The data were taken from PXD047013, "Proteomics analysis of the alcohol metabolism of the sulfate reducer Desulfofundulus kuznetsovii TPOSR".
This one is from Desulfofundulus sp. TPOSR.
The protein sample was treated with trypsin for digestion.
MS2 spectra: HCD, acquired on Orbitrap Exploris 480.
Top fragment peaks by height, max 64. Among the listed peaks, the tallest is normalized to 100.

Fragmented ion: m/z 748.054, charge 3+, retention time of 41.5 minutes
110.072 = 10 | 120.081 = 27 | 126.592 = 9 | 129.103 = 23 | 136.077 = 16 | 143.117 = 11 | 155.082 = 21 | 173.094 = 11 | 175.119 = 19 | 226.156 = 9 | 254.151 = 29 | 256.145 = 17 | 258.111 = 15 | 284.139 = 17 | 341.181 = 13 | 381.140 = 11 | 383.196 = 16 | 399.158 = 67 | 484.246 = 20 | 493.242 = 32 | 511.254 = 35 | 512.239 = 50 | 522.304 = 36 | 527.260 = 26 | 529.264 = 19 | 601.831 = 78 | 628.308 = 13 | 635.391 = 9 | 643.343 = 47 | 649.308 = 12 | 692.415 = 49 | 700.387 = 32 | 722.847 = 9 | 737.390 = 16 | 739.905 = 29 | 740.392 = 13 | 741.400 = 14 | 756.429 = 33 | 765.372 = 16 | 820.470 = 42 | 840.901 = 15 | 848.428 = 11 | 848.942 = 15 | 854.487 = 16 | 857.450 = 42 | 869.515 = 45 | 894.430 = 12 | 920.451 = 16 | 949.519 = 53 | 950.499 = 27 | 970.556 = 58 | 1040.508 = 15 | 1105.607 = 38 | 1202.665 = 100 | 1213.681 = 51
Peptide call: SSTPGVPGEDLPGVEQGISFLR (confidence 0.90)
Mods: none; Theoretical neutral mass: 2241.1277 Da; Share of listed intensity explained: 48%; Bonds covered: 9 of 21; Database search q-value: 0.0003; Protein: NADPH-dependent glutamate synthase beta chain (SAMN02745219_00786, A0A1M6CWT1); Location: 349-370; Measured neutral mass: 2241.140 Da; Order not fixed by the main ion series: S1-V6, P7-L11, G13-V14, S19-L21
Annotation: 175.119 -> y1, 522.304 -> y4, 635.391 -> y5, 692.415 -> y6, 820.470 -> y7, 949.519 -> y8, 1105.607 -> y10, 1202.665 -> y11, 601.831 -> y11^2, 857.450 -> y16^2, 529.264 -> b6, 1040.508 -> b11, 848.428 -> y16-18^2, 848.942 -> y16-17^2, 258.111 -> b3-18, 511.254 -> b6-18, 155.082 -> internal PG, 254.151 -> internal PGV, 383.196 -> internal VPGE, 512.239 -> internal PGEDL, 120.081 -> immonium F